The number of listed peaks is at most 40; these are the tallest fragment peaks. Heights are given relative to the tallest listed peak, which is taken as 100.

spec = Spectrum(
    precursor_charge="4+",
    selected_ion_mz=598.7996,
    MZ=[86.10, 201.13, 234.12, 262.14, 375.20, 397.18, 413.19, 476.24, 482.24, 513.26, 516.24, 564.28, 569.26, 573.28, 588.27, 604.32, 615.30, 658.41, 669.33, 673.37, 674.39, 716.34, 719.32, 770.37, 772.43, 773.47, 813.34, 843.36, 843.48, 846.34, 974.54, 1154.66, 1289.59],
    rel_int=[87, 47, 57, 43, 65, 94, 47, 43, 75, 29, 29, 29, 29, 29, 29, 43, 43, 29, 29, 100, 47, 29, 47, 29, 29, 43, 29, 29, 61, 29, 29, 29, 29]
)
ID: NFLTQDSADLDSIEAVANEVLK, probability 60%
Precursor neutral mass: 2391.169 Da
Explained peaks: y8 843.48, b3 375.20, b5 604.32, b6 719.32, y11-H2O 1154.66, b12-H2O 1289.59, a2 234.12, imm. L/I 86.10

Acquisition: Organism(s): Homo sapiens. Recorded for this sample: material: induced pluripotent stem cells; strain: 32R1-P32. Digestion protease: trypsin. Tandem mass spectra were obtained on TripleTOF 5600.